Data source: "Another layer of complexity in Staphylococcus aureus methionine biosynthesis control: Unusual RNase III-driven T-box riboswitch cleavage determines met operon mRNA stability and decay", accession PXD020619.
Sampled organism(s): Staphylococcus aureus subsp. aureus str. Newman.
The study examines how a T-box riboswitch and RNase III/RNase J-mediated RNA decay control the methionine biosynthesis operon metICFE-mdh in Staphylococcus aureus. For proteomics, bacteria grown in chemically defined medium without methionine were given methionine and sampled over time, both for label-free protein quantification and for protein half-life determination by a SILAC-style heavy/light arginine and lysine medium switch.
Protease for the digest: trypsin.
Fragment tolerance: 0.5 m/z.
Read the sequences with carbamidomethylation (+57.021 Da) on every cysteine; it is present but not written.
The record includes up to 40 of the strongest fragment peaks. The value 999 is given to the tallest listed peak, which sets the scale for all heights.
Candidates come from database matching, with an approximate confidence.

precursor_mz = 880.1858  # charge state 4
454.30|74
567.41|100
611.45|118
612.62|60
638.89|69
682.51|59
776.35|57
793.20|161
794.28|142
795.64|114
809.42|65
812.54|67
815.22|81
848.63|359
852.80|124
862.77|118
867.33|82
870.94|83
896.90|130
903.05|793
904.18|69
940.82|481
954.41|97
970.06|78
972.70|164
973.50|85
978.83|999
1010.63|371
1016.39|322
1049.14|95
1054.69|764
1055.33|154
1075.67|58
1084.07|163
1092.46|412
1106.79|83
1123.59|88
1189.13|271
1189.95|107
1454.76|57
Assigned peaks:
454.30,b4-H2O
567.41,b5-H2O
611.45,y5
612.62,y5 isotope
638.89,y10²⁺
793.20,y21³⁺
809.42,y13²⁺
812.54,b7
848.63,y22³⁺
852.80,y14²⁺
896.90,y15²⁺ or y23-H2O³⁺
903.05,y23³⁺
940.82,y24³⁺
954.41,y8
970.06,b25³⁺
978.83,y25³⁺
1010.63,y18²⁺
1016.39,y26³⁺
1054.69,y27³⁺
1084.07,y19²⁺
1092.46,y28³⁺
1123.59,b9-H2O
1189.13,y21²⁺
Proposed sequence: ENIDLNIYR[+10.0083]PLFGNGSSPDEWK[+8.0142]DEVPSIER[+10.0083]
Conf.: 0.99
Not ruled out: nothing close
Calculated monoisotopic mass: 3516.7156 Da | Matched intensity: 79% | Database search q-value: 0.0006 | Protein: DinB-like domain-containing protein (NWMN_2591, A0A0H3KAS7) | Position in protein: 62-91 | Species: Staphylococcus aureus